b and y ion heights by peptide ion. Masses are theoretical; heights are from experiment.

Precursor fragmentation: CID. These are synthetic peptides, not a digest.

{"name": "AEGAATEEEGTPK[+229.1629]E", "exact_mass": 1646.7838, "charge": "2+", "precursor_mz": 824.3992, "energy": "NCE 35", "x": [258.108, 400.183, 501.230, 505.318, 509.766, 602.371, 624.811, 630.273, 660.330, 695.849, 703.419, 724.359, 750.873, 759.316, 760.440, 788.881, 888.358, 889.483, 945.380, 1018.525, 1046.427, 1147.568, 1248.616, 1319.653], "intensity": [1, 2, 2, 4, 1, 100, 2, 6, 6, 7, 14, 11, 28, 13, 40, 7, 7, 22, 3, 10, 18, 5, 3, 1], "annotation": ["b3", "b5", "b6", "y2", "y7(2+)", "y3", "y9(2+)", "b7", "y10(2+)", "y11(2+)", "y4", "y12(2+)", "b13(2+)", "b8", "y5", "y13(2+)", "b9", "y6", "b10", "y7", "b11", "y8", "y9", "y10"]}

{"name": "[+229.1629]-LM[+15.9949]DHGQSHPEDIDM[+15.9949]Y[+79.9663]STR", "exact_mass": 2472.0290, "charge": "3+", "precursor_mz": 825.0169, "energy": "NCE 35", "x": [276.167, 343.254, 363.199, 377.135, 400.202, 434.649, 464.231, 490.290, 491.191, 507.747, 548.704, 576.277, 605.317, 606.228, 613.226, 624.803, 661.752, 689.325, 730.282, 742.376, 746.838, 753.264, 773.798, 799.397, 837.827, 860.894, 866.338, 868.291, 927.456, 934.867, 981.375, 992.381, 1014.488, 1055.926, 1096.402, 1099.442, 1149.966, 1151.547, 1225.444, 1322.497, 1377.642, 1459.556, 1492.669], "intensity": [2, 3, 4, 4, 5, 2, 14, 5, 4, 8, 5, 41, 63, 18, 3, 4, 46, 27, 14, 19, 70, 36, 15, 25, 5, 32, 11, 18, 20, 100, 26, 3, 6, 2, 11, 2, 7, 21, 3, 57, 3, 1, 5], "annotation": ["y2", "b1", "y3", "y5(2+)", "b5(2+)", "y6(2+)", "b6(2+)", "b2", "y7(2+)", "b7(2+)", "y8(2+)", "b8(2+)", "b3", "y4", "y9(2+)", "b9(2+)", "y10(2+)", "b10(2+)", "y11(2+)", "b4", "b11(2+)", "y5", "y12(2+)", "b5", "y13(2+)", "b13(2+)", "y14(2+)", "y6", "b6", "y15(2+)", "y7", "y16(2+)", "b7", "b15(2+)", "y8", "b16(2+)", "b17(2+)", "b8", "y9", "y10", "b10", "y11", "b11"]}

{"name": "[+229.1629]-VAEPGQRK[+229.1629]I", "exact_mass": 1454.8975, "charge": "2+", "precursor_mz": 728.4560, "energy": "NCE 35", "x": [329.239, 400.276, 464.301, 484.280, 489.360, 528.822, 529.318, 564.340, 626.371, 645.461, 662.909, 683.393, 773.519, 811.451, 830.541, 927.594, 967.552, 1056.636, 1127.673], "intensity": [20, 21, 69, 2, 10, 3, 81, 6, 2, 3, 27, 6, 2, 2, 3, 100, 8, 10, 28], "annotation": ["b1", "b2", "y6(2+)", "b7(2+)", "y2", "y7(2+)", "b3", "y8(2+)", "b4", "y3", "b8(2+)", "b5", "y4", "b6", "y5", "y6", "b7", "y7", "y8"]}

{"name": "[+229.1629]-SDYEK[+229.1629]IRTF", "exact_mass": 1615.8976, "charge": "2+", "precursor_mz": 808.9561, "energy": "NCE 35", "x": [317.202, 423.235, 432.229, 447.292, 511.813, 536.319, 541.300, 593.345, 595.292, 597.842, 650.859, 675.893, 724.335, 726.417, 893.577, 1022.620, 1081.593, 1185.683, 1194.677, 1300.710], "intensity": [10, 9, 86, 7, 2, 12, 9, 100, 10, 7, 8, 77, 41, 42, 49, 10, 12, 86, 10, 9], "annotation": ["b1", "y3", "b2", "y5(2+)", "y6(2+)", "y4", "b5(2+)", "y7(2+)", "b3", "b6(2+)", "y8(2+)", "b7(2+)", "b4", "b8(2+)", "y5", "y6", "b5", "y7", "b6", "y8"]}

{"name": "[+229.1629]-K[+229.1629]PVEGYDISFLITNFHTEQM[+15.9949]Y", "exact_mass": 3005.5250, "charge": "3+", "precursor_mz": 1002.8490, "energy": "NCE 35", "x": [329.117, 392.278, 412.666, 457.175, 485.310, 543.221, 566.842, 586.218, 587.428, 624.355, 650.287, 680.897, 684.481, 687.265, 706.829, 724.414, 780.364, 783.549, 797.948, 823.880, 824.324, 854.490, 880.422, 911.032, 912.592, 937.935, 961.556, 969.613, 971.393, 1018.577, 1019.467, 1047.978, 1085.436, 1092.111, 1132.677, 1160.641, 1162.033, 1186.483, 1211.165, 1247.704, 1275.686, 1299.567, 1339.715, 1360.788, 1412.651, 1413.233, 1447.820, 1559.720, 1594.888, 1646.752, 1707.972, 1759.836], "intensity": [3, 2, 1, 8, 3, 2, 4, 2, 12, 72, 1, 33, 2, 4, 3, 55, 3, 5, 48, 2, 12, 100, 3, 52, 42, 2, 13, 6, 37, 12, 4, 1, 16, 23, 2, 16, 6, 27, 4, 6, 20, 17, 18, 5, 8, 7, 3, 3, 3, 3, 1, 2], "annotation": ["y2", "b3(2+)", "y6(2+)", "y3", "b5(2+)", "y8(2+)", "b6(2+)", "y4", "b1", "b7(2+)", "y10(2+)", "b8(2+)", "b2", "y5", "y11(2+)", "b9(2+)", "y12(2+)", "b3", "b10(2+)", "y13(2+)", "y6", "b11(2+)", "y14(2+)", "b12(2+)", "b4", "y15(2+)", "b13(2+)", "b5", "y7", "b14(2+)", "y16(2+)", "y17(2+)", "y8", "b15(2+)", "b6", "b16(2+)", "y19(2+)", "y9", "b17(2+)", "b7", "b18(2+)", "y10", "b19(2+)", "b8", "y11", "b20(2+)", "b9", "y12", "b10", "y13", "b11", "y14"]}

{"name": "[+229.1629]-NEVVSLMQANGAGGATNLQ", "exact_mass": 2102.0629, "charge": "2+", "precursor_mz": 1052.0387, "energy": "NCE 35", "x": [344.213, 374.203, 473.256, 475.251, 546.288, 572.324, 603.310, 660.331, 671.393, 731.368, 758.425, 788.390, 871.509, 902.433, 973.470, 1002.549, 1101.528, 1130.608, 1201.645, 1232.569, 1315.688, 1345.653, 1372.709, 1432.685, 1443.746, 1500.768, 1531.753, 1557.789, 1628.826, 1630.822, 1729.874, 1843.917], "intensity": [8, 4, 17, 15, 2, 27, 6, 38, 77, 4, 25, 50, 54, 54, 60, 100, 42, 38, 52, 35, 54, 12, 12, 44, 50, 4, 10, 6, 17, 4, 4, 6], "annotation": ["b1", "y3", "b2", "y4", "y5", "b3", "y6", "y7", "b4", "y8", "b5", "y9", "b6", "y10", "y11", "b7", "y12", "b8", "b9", "y13", "b10", "y14", "b11", "y15", "b12", "b13", "y16", "b14", "b15", "y17", "b16", "b17"]}

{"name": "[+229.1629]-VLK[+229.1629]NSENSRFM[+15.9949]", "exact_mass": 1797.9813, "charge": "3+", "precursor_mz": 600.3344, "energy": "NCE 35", "x": [457.315, 565.353, 622.374, 665.890, 735.882], "intensity": [33, 50, 33, 17, 100], "annotation": ["b4(2+)", "b6(2+)", "b7(2+)", "b8(2+)", "y10(2+)"]}

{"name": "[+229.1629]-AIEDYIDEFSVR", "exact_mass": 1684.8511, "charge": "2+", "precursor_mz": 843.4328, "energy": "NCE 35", "x": [301.207, 361.219, 414.291, 508.288, 543.334, 637.330, 658.361, 693.333, 752.357, 821.424, 865.441, 934.508, 1028.505, 1049.535, 1143.532, 1178.578, 1272.574, 1325.646, 1385.658, 1412.678, 1511.747], "intensity": [16, 11, 11, 28, 18, 100, 89, 2, 9, 27, 6, 19, 67, 91, 22, 27, 14, 7, 13, 3, 4], "annotation": ["b1", "y3", "b2", "y4", "b3", "y5", "b4", "y11(2+)", "y6", "b5", "y7", "b6", "y8", "b7", "y9", "b8", "y10", "b9", "y11", "b10", "b11"]}